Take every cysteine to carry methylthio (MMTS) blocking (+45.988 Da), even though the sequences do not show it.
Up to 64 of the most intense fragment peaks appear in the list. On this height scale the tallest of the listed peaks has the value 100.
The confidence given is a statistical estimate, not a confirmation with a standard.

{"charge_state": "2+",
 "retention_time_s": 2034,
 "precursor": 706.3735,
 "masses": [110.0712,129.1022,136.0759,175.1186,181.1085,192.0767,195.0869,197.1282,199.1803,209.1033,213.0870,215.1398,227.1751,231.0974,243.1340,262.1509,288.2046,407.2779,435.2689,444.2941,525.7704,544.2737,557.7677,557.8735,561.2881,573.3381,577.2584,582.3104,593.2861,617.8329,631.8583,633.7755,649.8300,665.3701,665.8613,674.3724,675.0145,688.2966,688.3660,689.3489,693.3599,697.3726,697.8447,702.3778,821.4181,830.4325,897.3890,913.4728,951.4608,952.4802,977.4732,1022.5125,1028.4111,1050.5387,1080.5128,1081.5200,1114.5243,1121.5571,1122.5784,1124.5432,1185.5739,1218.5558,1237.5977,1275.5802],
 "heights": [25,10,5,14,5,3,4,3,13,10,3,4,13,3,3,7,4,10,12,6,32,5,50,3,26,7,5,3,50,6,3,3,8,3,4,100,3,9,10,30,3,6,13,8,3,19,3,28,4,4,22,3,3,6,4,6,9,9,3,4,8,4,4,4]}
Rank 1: LLAHM(ox)QEEGVIR 0.99
Mods: oxidation on M5 | Calculated monoisotopic mass: 1410.7289 Da | Error: +2.5 ppm | Explained intensity: 72% | Bonds covered: 10 of 11 | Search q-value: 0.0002 | Source protein: Phosphoenolpyruvate carboxykinase, cytosolic [GTP] (Pck1, P07379) | Location: 56-67 | Protein's organism: Rattus norvegicus | Measured neutral mass: 1410.732 Da
Explained peaks:
175.1186 y1
288.2046 y2
444.2941 y4
573.3381 y5
702.3778 y6
830.4325 y7
977.4732 y8
1114.5243 y9
557.7677 y9++
1185.5739 y10
593.2861 y10++
649.8300 y11++
227.1751 b2
435.2689 b4
582.3104 b5
1124.5432 b10
913.4728 y8-CH4SO
1050.5387 y9-CH4SO
525.7704 y9-CH4SO++
561.2881 y10-CH4SO++
617.8329 y11-CH4SO++
199.1803 a2
407.2779 a4
674.3724 p-CH4SO++
697.3726 p-H2O++
181.1085 AH-CO internal
209.1033 AH internal
110.0712 immonium H

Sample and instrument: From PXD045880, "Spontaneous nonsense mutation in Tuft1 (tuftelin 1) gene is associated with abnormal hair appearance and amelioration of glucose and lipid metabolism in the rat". Origin (species): Rattus norvegicus. Sample conditions: strain: BXH6 recombinant inbred; material: liver; genotype: wild type. Proteolysis was carried out with trypsin. Fragmentation was carried out by HCD, with Orbitrap Exploris 480 as the instrument.